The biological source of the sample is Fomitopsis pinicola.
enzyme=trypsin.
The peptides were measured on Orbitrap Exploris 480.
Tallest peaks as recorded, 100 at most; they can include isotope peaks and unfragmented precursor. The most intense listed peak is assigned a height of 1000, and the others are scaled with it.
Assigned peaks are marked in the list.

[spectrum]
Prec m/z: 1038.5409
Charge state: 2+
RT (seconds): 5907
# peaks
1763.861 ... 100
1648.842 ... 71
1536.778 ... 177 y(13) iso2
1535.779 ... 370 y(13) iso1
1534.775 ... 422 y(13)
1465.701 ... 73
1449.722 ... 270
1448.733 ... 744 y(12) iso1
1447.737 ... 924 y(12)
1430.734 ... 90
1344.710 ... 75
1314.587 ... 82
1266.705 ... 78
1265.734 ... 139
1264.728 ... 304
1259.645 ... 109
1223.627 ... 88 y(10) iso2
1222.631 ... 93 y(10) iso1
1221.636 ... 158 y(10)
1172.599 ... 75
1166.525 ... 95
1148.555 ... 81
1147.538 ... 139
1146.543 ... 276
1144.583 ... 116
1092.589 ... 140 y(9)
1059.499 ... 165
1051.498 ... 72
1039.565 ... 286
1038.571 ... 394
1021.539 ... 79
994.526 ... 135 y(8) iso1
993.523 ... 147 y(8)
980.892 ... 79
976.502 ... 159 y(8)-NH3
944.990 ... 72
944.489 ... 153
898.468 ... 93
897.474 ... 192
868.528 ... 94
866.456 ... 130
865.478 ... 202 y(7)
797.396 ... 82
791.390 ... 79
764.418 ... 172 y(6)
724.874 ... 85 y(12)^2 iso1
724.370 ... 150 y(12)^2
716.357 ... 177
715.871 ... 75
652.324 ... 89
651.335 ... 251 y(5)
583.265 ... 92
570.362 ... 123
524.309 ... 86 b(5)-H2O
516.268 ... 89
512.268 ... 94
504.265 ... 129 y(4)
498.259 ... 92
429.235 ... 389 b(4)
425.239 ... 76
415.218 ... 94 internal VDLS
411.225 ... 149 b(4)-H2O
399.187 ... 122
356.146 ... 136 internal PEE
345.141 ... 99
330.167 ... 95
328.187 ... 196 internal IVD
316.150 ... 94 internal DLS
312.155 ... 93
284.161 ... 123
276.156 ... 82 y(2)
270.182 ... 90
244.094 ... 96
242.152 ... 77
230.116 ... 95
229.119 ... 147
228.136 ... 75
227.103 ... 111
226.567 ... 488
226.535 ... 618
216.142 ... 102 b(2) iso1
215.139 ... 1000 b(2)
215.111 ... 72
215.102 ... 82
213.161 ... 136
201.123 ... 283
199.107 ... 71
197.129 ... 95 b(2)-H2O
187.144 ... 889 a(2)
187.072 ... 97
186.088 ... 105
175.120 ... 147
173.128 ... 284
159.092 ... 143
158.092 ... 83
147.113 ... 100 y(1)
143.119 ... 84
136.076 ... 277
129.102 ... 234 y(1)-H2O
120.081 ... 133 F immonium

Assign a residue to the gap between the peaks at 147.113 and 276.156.
The spacing comes out at 129.043. That corresponds to glutamate (E), residue mass 129.043.

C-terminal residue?
K (lysine).

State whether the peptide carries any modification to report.
No reportable modification.

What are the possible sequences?
TIVDLSPEEVQTLFDIEK [secure, 99%]

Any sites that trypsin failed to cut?
There are none.

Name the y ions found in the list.
y1, y2, y4, y5, y6, y7, y8, y9, y10, y12 and y13.

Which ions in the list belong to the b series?
b2 and b4.

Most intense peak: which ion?
mz=215.139; ion=b(2); description=the first 2 residues (TI), charge 1+